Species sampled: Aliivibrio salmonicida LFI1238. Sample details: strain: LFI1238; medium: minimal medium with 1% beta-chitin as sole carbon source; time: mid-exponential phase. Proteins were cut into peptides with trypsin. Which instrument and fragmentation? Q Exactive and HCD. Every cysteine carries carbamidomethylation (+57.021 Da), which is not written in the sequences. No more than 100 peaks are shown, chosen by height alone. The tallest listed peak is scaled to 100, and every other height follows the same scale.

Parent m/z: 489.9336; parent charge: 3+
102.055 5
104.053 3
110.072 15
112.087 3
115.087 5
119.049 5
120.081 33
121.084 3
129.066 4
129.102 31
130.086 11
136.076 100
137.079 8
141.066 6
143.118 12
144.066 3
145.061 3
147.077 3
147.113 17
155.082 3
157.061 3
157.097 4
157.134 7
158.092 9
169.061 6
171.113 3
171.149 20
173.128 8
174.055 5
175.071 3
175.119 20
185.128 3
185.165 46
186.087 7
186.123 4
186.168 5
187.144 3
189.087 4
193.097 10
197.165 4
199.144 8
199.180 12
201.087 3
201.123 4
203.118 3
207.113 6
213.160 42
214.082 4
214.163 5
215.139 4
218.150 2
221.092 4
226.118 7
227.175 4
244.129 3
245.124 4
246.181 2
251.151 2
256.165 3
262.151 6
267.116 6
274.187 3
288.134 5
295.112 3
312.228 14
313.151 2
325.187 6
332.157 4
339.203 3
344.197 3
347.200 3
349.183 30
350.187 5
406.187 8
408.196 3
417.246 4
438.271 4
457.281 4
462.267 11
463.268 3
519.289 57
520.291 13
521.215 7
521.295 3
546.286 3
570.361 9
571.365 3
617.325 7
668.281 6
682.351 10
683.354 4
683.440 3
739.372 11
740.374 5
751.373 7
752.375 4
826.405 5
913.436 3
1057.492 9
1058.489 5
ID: VLVVGSSSGYGLSSR - 99%
PTMs: none | Chemical formula: C63H106N18O22 | Calculated mass: 1466.7729 Da | Explained intensity: 65% | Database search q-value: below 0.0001 | Protein match: Enoyl-[acyl-carrier-protein] reductase [NADH] (fabV, B6EHQ2) | Location: 44-58 | Organism: Aliivibrio salmonicida | Measured neutral mass: 1466.779 Da
Interpreted peaks: [(112.09, "Imm-R-NH3"), (129.10, "int. VG-CO"), (136.08, "Imm-Y"), (137.08, "Imm-Y M+1"), (143.12, "int. GL-CO"), (145.06, "int. GS"), (147.08, "int. SS-CO"), (157.06, "int. SS-H2O"), (157.10, "int. VG"), (158.09, "y1-NH3"), (171.11, "int. GL"), (171.15, "int. VV-CO"), (173.13, "int. LS-CO"), (175.07, "int. SS"), (175.12, "y1"), (185.17, "a2"), (186.17, "a2 M+1"), (193.10, "int. GY-CO"), (199.14, "int. VV"), (201.12, "int. LS"), (213.16, "b2"), (214.16, "b2 M+1"), (221.09, "int. GY"), (226.12, "int. VGS-H2O"), (244.13, "int. VGS"), (245.12, "y2-NH3"), (256.17, "int. VVG"), (262.15, "y2"), (312.23, "b3"), (332.16, "y3-NH3"), (349.18, "y3"), (350.19, "y3 M+1"), (462.27, "y4"), (463.27, "y4 M+1"), (519.29, "y5"), (520.29, "y5 M+1"), (521.30, "y5 M+2"), (682.35, "y6"), (683.35, "y6 M+1"), (739.37, "y7"), (740.37, "y7 M+1"), (826.41, "y8"), (913.44, "y9"), (1057.49, "y11"), (1058.49, "y11 M+1")]